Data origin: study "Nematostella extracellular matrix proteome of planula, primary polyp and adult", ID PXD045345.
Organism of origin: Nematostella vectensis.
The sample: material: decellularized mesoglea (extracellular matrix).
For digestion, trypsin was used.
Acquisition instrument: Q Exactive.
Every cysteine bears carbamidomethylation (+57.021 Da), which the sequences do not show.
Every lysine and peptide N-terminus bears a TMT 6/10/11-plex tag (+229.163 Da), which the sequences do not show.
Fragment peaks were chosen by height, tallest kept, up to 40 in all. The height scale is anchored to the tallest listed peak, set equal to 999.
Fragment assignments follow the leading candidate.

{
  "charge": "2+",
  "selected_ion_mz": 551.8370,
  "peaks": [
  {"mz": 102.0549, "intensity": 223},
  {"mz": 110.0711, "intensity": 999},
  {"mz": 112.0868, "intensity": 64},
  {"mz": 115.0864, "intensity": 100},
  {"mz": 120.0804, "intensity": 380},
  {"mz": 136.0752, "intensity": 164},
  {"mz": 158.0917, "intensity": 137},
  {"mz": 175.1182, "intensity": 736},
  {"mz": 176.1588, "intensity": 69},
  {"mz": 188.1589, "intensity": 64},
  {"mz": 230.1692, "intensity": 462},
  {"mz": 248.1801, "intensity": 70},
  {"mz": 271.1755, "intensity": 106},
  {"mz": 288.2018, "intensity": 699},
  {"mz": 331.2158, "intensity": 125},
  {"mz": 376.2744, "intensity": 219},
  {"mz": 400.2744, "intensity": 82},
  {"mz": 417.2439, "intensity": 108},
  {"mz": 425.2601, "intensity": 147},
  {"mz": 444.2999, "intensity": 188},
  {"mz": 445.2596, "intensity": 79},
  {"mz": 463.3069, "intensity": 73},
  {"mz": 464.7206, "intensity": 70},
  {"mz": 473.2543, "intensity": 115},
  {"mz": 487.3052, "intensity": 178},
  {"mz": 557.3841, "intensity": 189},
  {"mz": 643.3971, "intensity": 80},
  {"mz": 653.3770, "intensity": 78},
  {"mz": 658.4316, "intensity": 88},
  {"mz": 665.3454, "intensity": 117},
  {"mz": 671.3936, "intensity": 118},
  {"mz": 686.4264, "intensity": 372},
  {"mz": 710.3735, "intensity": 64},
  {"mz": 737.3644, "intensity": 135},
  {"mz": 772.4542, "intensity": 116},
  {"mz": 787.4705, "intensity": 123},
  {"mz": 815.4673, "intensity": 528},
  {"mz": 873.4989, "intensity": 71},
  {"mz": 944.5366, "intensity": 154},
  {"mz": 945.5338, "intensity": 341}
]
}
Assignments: 175.1182 y1; 288.2018 y2; 815.4673 b5; 230.1692 whole tag; 686.4264 b4; 102.0549 E immonium; 557.3841 b3; 444.2999 b2; 158.0917 y1-17; 331.2158 b1; 787.4705 a5; 772.4542 y6; 417.2439 y3; 271.1755 y2-17; 658.4316 a4; 112.0868 R-17 immonium
Peptide candidates:
1. TLLEEIR | 99%
Mods: only the fixed ones
Precursor error: -0.2 ppm
Backbone bonds with an ion: 6 of 6
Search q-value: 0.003
Measured neutral mass: 1101.659 Da
Stretches of unproven order: none